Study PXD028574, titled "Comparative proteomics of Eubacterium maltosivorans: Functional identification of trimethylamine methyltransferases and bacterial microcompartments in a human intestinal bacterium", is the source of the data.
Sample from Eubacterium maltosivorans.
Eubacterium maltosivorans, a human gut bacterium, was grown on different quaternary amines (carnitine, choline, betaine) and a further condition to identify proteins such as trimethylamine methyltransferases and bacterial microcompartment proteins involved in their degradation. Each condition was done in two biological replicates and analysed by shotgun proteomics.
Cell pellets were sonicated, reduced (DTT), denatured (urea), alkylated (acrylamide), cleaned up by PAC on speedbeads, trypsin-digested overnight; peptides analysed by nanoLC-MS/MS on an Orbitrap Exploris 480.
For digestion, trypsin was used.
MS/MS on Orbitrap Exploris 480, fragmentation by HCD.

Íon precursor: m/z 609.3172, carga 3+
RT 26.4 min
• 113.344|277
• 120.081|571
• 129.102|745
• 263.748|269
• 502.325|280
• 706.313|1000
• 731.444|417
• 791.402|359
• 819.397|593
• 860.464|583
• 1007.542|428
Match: ERYEQIFEVEDLKK
Reliability: very likely
Other possibilities: none close
Mods: none | Elemental formula: C82H128N20O27 | Calculated monoisotopic mass: 1824.9258 Da | Error: +2.2 ppm | Intensity explained: 85% | Cleavages seen: 4 of 13 | Species: Eubacterium maltosivorans | Observed mass: 1824.930 Da | Order not fixed by the main ion series: E1-Q5, V9-K14
Labelled peaks: b5+ (706.31), y1-H2O+ (129.10), b6+ (819.40), y7+ (860.46), F immonium (120.08), y8+ (1007.54), y6+ (731.44), a6+ (791.40)